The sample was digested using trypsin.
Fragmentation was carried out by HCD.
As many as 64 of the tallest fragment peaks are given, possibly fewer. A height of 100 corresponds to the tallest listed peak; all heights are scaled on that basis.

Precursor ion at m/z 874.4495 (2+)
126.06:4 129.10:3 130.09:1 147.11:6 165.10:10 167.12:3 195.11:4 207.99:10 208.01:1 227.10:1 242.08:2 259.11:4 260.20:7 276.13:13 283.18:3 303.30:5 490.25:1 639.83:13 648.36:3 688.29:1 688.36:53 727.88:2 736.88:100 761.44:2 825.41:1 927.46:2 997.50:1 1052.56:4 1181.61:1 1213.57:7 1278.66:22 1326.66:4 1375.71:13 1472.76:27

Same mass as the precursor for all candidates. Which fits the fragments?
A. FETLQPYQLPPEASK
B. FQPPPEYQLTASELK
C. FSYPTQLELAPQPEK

Answer: B

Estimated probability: 99%
Identified fragments: [(147.11, "y_1"), (260.20, "y_2"), (648.36, "y_6"), (761.44, "y_7"), (1052.56, "y_9"), (1181.61, "y_10"), (1278.66, "y_11"), (639.83, "y_11^2"), (1375.71, "y_12"), (688.36, "y_12^2"), (1472.76, "y_13"), (736.88, "y_13^2"), (276.13, "b_2"), (129.10, "y_1-H2O"), (130.09, "y_1-NH3"), (727.88, "y_13-H2O^2"), (259.11, "b_2-NH3"), (167.12, "internal PP-CO"), (195.11, "internal PP"), (227.10, "internal PE")]